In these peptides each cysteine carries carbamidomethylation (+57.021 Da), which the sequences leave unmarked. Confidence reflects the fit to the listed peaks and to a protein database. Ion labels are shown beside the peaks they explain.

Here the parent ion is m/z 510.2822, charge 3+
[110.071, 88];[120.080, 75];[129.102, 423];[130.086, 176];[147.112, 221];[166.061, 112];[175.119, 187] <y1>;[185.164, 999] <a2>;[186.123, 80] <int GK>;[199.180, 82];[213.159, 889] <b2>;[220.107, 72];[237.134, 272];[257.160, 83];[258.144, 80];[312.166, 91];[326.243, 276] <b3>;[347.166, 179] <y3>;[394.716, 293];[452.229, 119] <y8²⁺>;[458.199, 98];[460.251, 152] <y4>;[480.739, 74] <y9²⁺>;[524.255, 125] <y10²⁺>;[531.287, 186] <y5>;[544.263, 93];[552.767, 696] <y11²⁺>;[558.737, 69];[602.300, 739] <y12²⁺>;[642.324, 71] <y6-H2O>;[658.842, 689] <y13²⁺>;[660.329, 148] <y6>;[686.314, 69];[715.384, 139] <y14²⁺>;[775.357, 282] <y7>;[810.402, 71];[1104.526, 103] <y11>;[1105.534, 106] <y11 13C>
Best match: VLLVGSGKDEALGDR [99%]
Calculated monoisotopic mass: 1527.8257 Da
Mass error: -0.6 ppm
Cleavages seen: 13 of 14
Order not shown by the fragments: G13-D14

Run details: Conditions of this sample: material: biological traces on historical clothing; extract: SDS-PAGE single band, trypsin digest. Digestion of the proteins employed trypsin. The data come from Orbitrap Astral.